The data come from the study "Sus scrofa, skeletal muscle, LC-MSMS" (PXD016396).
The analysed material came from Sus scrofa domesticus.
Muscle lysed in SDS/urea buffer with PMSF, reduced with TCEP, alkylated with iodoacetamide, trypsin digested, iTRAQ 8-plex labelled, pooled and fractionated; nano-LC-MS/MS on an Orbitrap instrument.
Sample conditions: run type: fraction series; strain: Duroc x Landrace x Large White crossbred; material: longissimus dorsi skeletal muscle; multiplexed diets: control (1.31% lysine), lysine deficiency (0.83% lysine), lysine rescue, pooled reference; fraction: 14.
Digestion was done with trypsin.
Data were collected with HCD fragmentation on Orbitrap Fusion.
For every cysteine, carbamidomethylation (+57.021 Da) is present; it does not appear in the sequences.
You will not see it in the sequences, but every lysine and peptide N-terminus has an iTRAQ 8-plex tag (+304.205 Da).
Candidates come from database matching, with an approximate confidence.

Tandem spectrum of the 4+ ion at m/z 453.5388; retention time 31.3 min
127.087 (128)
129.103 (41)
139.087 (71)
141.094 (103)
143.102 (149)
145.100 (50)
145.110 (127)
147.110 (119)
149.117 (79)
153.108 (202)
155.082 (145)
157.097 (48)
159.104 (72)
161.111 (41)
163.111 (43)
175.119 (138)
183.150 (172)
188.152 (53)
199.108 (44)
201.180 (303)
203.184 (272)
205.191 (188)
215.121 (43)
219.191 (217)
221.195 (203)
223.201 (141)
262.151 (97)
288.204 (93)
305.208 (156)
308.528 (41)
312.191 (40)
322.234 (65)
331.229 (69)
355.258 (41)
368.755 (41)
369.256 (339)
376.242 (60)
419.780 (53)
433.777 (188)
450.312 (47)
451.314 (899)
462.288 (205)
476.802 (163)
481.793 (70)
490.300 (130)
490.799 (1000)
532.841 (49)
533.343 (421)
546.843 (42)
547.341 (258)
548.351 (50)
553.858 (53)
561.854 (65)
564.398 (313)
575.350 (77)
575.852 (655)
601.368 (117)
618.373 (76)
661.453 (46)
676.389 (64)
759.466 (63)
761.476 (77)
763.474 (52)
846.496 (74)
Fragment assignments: y1 at 451.31, y2 at 564.40, y3 at 661.45, y3²⁺ at 331.23, b1²⁺ at 369.26, b2²⁺ at 433.78, b3²⁺ at 462.29, b4²⁺ at 490.80, b5²⁺ at 547.34, b6²⁺ at 575.85, b4-H2O²⁺ at 481.79, GP-CO internal at 127.09, GP internal at 155.08, tag ion at 305.21
Peptide: KEGGLGPLK
Match confidence: 0.99
Elemental formula: C61[13C]21H143N20[15N]3O21; Calculated mass: 1810.1444 Da; Error: -10.1 ppm; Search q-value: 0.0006; Stretches of unproven order: none